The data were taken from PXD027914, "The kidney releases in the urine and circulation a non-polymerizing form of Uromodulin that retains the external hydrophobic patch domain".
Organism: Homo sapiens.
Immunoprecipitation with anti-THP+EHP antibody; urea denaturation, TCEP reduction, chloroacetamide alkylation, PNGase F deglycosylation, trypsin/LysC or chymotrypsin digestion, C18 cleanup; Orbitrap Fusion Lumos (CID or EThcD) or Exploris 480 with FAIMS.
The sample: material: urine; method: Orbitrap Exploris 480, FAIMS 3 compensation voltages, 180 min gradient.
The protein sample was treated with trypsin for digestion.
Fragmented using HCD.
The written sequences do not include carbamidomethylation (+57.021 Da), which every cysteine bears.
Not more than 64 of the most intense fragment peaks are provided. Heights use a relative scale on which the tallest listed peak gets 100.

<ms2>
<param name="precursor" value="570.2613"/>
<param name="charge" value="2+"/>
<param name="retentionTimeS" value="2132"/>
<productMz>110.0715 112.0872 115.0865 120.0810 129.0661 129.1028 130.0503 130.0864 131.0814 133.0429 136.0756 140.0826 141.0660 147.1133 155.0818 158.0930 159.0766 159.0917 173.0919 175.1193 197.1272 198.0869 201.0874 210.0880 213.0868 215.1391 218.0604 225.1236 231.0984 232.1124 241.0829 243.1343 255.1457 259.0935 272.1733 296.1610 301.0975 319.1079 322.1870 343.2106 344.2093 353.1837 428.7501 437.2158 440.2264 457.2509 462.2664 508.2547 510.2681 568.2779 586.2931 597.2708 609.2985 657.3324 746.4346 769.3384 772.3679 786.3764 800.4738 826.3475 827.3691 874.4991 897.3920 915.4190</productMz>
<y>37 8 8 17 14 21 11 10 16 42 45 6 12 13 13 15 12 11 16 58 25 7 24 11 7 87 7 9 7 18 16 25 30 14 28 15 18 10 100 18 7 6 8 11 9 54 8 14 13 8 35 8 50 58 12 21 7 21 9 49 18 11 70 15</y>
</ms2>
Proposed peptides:
1. ELAGCTADFR (99%)
Mods: only the fixed ones | Elemental formula: C47H74N14O17S | Calculated monoisotopic mass: 1138.5077 Da | Share of listed intensity explained: 45% | Bonds covered: 8 of 9 | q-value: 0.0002 | Protein match: Vesicular integral-membrane protein VIP36 (LMAN2, Q12907) | Organism: Homo sapiens | Observed mass: 1138.508 Da | Cleavage: one end was not made by the enzyme
Explained peaks: 112.0872 = imm(R-NH3); 120.0810 = imm(F); 133.0429 = imm(C(cam)); 158.0930 = y1-NH3; 175.1193 = y1; 215.1391 = a2; 225.1236 = b2-H2O; 243.1343 = b2; 296.1610 = b3-H2O; 301.0975 = internal-GCT-H2O; 319.1079 = internal-GCT; 322.1870 = y2; 353.1837 = b4-H2O; 437.2158 = y3; 508.2547 = y4; 609.2985 = y5; 769.3384 = y6; 826.3475 = y7; 897.3920 = y8